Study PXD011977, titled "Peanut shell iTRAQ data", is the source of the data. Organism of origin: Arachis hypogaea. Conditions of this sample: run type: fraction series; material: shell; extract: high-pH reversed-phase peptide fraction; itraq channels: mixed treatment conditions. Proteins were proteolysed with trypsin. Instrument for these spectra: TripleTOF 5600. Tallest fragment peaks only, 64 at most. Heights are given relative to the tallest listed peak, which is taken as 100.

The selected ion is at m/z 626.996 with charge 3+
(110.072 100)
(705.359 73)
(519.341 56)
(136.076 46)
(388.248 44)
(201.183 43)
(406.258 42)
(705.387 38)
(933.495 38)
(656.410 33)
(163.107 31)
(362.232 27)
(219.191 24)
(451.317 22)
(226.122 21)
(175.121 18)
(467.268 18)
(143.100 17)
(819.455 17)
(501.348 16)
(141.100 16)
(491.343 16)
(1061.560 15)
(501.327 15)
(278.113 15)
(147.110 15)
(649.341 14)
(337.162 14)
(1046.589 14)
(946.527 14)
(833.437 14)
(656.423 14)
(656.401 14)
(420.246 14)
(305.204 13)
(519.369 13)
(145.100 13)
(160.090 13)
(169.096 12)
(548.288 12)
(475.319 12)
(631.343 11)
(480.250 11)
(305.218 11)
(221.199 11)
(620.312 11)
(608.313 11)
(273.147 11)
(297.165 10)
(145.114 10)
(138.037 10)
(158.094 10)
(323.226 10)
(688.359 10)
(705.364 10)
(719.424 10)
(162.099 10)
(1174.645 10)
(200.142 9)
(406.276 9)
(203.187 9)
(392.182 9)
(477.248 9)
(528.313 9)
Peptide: [iTRAQ8plex]-TIHYNLQPQASFR
Assignment confidence: 99%
Other possibilities: none close
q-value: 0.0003
Peak assignments: immonium H = 110.072; b2 = 519.341; immonium Y = 136.076; b1 = 406.258; b5 = 933.495; y1 = 175.121; b4 = 819.455; a2 = 491.343; b2-H2O = 501.327; b6 = 1046.589; b3 = 656.401; y4 = 480.250; y5 = 608.313; y1-NH3 = 158.094; y6 = 705.364; b7 = 1174.645